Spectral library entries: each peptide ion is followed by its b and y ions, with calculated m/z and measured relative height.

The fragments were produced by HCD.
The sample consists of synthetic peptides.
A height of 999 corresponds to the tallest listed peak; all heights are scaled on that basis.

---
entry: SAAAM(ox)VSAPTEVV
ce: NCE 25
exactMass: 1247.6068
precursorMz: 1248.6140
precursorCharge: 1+
peakList:
- [301.151, 28, "b4"]
- [346.197, 14, "y3"]
- [448.186, 174, "b5"]
- [544.298, 999, "y5"]
- [547.254, 449, "b6"]
- [615.335, 356, "y6"]
- [634.286, 250, "b7"]
- [702.367, 148, "y7"]
- [705.324, 742, "b8"]
- [801.435, 80, "y8"]
- [802.376, 35, "b9"]
- [903.424, 71, "b10"]
- [948.471, 40, "y9"]
- [1019.508, 25, "y10"]
- [1032.467, 214, "b11"]
- [1090.545, 23, "y11"]
- [1131.535, 290, "b12"]

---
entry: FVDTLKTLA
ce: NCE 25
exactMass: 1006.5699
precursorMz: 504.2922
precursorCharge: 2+
peakList:
- [203.139, 33, "y2"]
- [247.144, 441, "b2"]
- [304.187, 12, "y3"]
- [362.171, 91, "b3"]
- [381.224, 3, "y7++"]
- [403.226, 19, "b7++"]
- [430.758, 11, "y8++"]
- [432.282, 93, "y4"]
- [459.768, 21, "b8++"]
- [463.219, 35, "b4"]
- [545.366, 86, "y5"]
- [576.303, 26, "b5"]
- [646.413, 122, "y6"]
- [704.398, 20, "b6"]
- [761.440, 999, "y7"]
- [805.445, 117, "b7"]
- [860.509, 90, "y8"]
- [918.529, 44, "b8"]

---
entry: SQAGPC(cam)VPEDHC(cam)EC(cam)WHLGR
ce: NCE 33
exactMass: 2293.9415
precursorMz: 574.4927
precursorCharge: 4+
peakList:
- [175.119, 43, "y1"]
- [216.098, 384, "b2"]
- [232.140, 108, "y2"]
- [241.645, 8, "y4++"]
- [287.135, 89, "b3"]
- [344.156, 10, "b4"]
- [345.224, 87, "y3"]
- [418.847, 22, "y9+++"]
- [482.283, 109, "y4"]
- [532.554, 112, "y12+++"]
- [559.237, 33, "y8++"]
- [565.577, 9, "y13+++"]
- [601.240, 10, "b6"]
- [627.766, 148, "y9++"]
- [651.271, 126, "y15+++"]
- [668.363, 51, "y5"]
- [685.280, 107, "y10++"]
- [749.801, 43, "y11++"]
- [798.328, 999, "y12++"]
- [828.393, 50, "y6"]
- [847.862, 130, "y13++"]
- [927.877, 90, "y14++"]
- [957.436, 67, "y7"]
- [976.403, 10, "y15++"]
- [1117.467, 90, "y8"]
- [1254.526, 28, "y9"]
- [1595.648, 9, "y12"]

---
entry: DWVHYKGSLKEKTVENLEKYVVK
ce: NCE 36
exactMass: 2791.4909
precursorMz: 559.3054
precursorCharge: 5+
peakList:
- [147.113, 999, "y1"]
- [173.128, 241, "y3++"]
- [246.181, 287, "y2"]
- [254.660, 28, "y4++"]
- [302.114, 445, "b2"]
- [318.708, 26, "y5++"]
- [345.250, 101, "y3"]
- [439.771, 58, "y7++"]
- [491.261, 40, "b12+++"]
- [496.792, 54, "y8++"]
- [508.313, 220, "y4"]
- [561.314, 83, "y9++"]
- [569.661, 45, "y14+++"]
- [600.981, 40, "b15+++"]
- [610.848, 80, "y10++"]
- [636.408, 143, "y5"]
- [638.995, 40, "b16+++"]
- [655.374, 167, "y17+++"]
- [661.372, 123, "y11++"]
- [698.072, 57, "y18+++"]
- [725.419, 115, "y12++"]
- [752.426, 175, "y19+++"]
- [765.451, 144, "y6"]
- [789.940, 83, "y13++"]
- [992.578, 55, "y8"]

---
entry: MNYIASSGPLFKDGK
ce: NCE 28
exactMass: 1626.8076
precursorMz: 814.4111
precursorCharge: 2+
peakList:
- [147.113, 126, "y1"]
- [204.134, 129, "y2"]
- [246.091, 606, "b2"]
- [319.161, 97, "y3"]
- [409.154, 777, "b3"]
- [447.256, 124, "y4"]
- [522.238, 152, "b4"]
- [594.325, 72, "y5"]
- [691.869, 142, "y13++"]
- [804.461, 83, "y7"]
- [861.483, 250, "y8"]
- [948.515, 230, "y9"]
- [1035.547, 521, "y10"]
- [1106.584, 999, "y11"]
- [1219.668, 294, "y12"]
- [1382.731, 126, "y13"]
- [1424.688, 98, "b13"]

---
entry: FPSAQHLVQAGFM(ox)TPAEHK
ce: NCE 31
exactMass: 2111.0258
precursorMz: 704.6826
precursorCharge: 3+
peakList:
- [147.113, 472, "y1"]
- [245.128, 268, "b2"]
- [284.172, 300, "y2"]
- [334.661, 88, "b6++"]
- [391.203, 108, "b7++"]
- [413.214, 102, "y3"]
- [484.251, 90, "y4"]
- [504.767, 396, "b9++"]
- [517.242, 156, "y9++"]
- [540.285, 269, "b10++"]
- [568.796, 145, "b11++"]
- [581.304, 999, "y5"]
- [668.315, 457, "b6"]
- [682.352, 469, "y6"]
- [781.399, 116, "b7"]
- [829.387, 423, "y7"]
- [880.468, 457, "b8"]
- [934.460, 323, "y17++"]
- [976.456, 125, "y8"]
- [982.986, 261, "y18++"]
- [983.467, 139, "b18++"]
- [1008.526, 105, "b9"]
- [1033.477, 451, "y9"]
- [1079.563, 88, "b10"]
- [1104.514, 251, "y10"]
- [1136.585, 225, "b11"]

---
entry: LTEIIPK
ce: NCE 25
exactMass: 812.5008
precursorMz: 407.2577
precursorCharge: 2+
peakList:
- [147.113, 50, "y1"]
- [215.139, 341, "b2"]
- [244.166, 999, "y2"]
- [300.192, 3, "y5++"]
- [344.182, 175, "b3"]
- [350.716, 56, "y6++"]
- [357.250, 126, "y3"]
- [457.266, 95, "b4"]
- [470.334, 147, "y4"]
- [570.350, 9, "b5"]
- [599.376, 674, "y5"]
- [667.403, 2, "b6"]
- [700.424, 684, "y6"]

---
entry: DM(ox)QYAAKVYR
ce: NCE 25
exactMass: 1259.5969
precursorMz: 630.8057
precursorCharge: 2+
peakList:
- [175.119, 207, "y1"]
- [263.070, 429, "b2"]
- [338.182, 227, "y2"]
- [391.128, 406, "b3"]
- [435.745, 47, "y7++"]
- [437.251, 243, "y3"]
- [499.775, 483, "y8++"]
- [554.192, 243, "b4"]
- [565.346, 263, "y4"]
- [573.292, 999, "y9++"]
- [625.229, 151, "b5"]
- [636.383, 528, "y5"]
- [696.266, 74, "b6"]
- [707.420, 856, "y6"]
- [870.483, 705, "y7"]
- [923.429, 114, "b8"]
- [998.542, 537, "y8"]
- [1086.492, 57, "b9"]

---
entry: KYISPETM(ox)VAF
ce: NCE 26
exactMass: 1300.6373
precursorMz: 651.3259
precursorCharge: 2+
peakList:
- [166.086, 519, "y1"]
- [237.123, 581, "y2"]
- [292.166, 24, "b2"]
- [336.192, 69, "y3"]
- [405.250, 264, "b3"]
- [410.216, 32, "b7++"]
- [483.227, 16, "y4"]
- [483.734, 459, "b8++"]
- [492.282, 370, "b4"]
- [533.268, 601, "b9++"]
- [568.786, 271, "b10++"]
- [584.275, 20, "y5"]
- [718.377, 118, "b6"]
- [810.370, 209, "y7"]
- [819.425, 148, "b7"]
- [897.402, 160, "y8"]
- [966.460, 999, "b8"]
- [1065.529, 856, "b9"]
- [1136.566, 395, "b10"]